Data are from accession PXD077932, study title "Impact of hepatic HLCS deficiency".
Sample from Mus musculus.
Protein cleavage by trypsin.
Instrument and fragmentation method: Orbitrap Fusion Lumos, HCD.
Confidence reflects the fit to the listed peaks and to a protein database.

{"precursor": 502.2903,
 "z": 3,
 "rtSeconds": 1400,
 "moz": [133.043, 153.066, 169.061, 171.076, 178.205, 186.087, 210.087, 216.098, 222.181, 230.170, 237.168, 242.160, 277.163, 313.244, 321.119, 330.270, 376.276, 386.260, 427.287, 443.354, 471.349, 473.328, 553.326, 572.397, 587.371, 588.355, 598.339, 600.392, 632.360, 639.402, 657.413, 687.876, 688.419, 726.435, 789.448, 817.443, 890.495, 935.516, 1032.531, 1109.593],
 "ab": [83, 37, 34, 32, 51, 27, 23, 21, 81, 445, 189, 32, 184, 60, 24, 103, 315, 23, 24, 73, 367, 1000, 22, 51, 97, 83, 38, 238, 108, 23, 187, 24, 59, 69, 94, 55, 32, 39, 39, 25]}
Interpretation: K[TMT6plex]LEGC[Carbamidomethyl]TNPK[TMT6plex]
Estimated confidence: high, 95%
Chemical formula: C59[13C]8H115N15[15N]2O19S; Backbone bonds with an ion: 7 of 8; Protein match: Shootin-1 (Shtn1, Q8K2Q9); Neutral mass: 1503.849 Da; Residues whose order the peaks leave open: K1-L2
What each peak is:
133.04,imm. C(cam)
216.10,internal-TN
230.17,whole tag
237.17,y2(2+)
330.27,a1
376.28,y1
443.35,a2
471.35,b2
473.33,y2
572.40,a3
587.37,y3
600.39,b3
639.40,b4-H2O
657.41,b4
688.42,y4
789.45,a5
817.44,b5
1032.53,b7